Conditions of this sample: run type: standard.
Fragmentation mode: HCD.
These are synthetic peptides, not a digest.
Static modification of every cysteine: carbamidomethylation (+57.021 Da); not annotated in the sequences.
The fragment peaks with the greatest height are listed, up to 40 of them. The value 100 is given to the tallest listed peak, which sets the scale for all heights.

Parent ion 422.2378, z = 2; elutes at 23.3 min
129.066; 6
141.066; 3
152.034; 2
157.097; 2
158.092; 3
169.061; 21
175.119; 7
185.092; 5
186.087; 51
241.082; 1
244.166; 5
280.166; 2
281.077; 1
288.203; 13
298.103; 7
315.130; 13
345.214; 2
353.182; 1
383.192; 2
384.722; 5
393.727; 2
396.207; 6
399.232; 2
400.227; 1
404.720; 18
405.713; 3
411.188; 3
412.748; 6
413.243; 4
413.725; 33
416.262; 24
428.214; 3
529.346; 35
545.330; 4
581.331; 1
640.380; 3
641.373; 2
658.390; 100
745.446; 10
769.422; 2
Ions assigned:
658.390,y5
186.087,b2
529.346,y4
413.725,precursor-17^2+
416.262,y3
169.061,b2-17
288.203,y2
315.130,b3
175.119,y1
298.103,b3-17
384.722,y6-18^2+
640.380,y5-18
158.092,a2
428.214,b4
411.188,b4-17
393.727,y6^2+
399.232,y3-17
769.422,y6-17
Proposed sequence: GQELQLR
Chance of being right: 0.99
Other possibilities: -
Modified residues: none | Calculated mass: 842.4610 Da | Precursor error: +0.0 ppm | Matched intensity: 79% | Bond coverage: 6 of 6 | Observed mass: 842.461 Da | Order not fixed by the main ion series: none